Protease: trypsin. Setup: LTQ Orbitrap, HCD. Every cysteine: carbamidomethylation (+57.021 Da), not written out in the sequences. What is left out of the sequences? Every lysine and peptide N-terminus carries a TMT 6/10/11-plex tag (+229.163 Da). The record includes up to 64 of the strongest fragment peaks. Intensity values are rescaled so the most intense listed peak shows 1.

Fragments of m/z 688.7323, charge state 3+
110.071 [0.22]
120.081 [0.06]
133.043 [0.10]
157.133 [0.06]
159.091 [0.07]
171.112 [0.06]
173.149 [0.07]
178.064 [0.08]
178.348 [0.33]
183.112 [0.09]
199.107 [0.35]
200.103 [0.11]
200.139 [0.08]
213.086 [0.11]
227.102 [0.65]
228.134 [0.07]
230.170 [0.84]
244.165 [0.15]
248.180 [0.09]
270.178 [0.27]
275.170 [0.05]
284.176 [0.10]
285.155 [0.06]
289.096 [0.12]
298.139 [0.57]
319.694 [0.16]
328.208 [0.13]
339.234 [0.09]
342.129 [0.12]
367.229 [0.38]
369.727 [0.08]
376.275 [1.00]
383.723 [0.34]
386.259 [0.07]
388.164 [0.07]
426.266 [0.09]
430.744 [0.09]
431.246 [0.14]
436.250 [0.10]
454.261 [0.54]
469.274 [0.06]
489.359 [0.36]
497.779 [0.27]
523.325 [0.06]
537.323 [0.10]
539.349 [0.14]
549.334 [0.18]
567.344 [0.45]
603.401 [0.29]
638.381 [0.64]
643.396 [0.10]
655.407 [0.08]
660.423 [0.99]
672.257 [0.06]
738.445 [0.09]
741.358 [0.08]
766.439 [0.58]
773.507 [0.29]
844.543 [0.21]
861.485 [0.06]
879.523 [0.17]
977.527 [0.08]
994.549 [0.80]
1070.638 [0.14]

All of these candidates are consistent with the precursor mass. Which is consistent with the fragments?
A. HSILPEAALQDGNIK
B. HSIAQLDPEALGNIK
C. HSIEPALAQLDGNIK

B; HSIAQLDPEALGNIK.

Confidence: 99%
Fragment matches: {"y1": 376.275, "y2": 489.359, "y3": 603.401, "y4": 660.423, "y5": 773.507, "y6": 844.543, "y8": 1070.638, "b1": 367.229, "b2": 454.261, "b3": 567.344, "b3 2+": 284.176, "b4": 638.381, "b4 2+": 319.694, "b5": 766.439, "b5 2+": 383.723, "b6": 879.523, "b7": 994.549, "b7 2+": 497.779, "y4-NH3": 643.396, "b2-H2O": 436.250, "b3-H2O": 549.334, "b3-H2O 2+": 275.170, "b7-NH3": 977.527, "a1": 339.234, "a2": 426.266, "a3": 539.349, "a5": 738.445, "internal LG": 171.112, "internal PE-CO": 199.107, "internal AQ": 200.103, "internal NI-CO": 200.139, "internal DP": 213.086, "internal PE": 227.102, "internal NI": 228.134, "internal LGN": 285.155, "internal PEA": 298.139, "internal DPE": 342.129, "immonium H": 110.071, "tag ion": 230.170}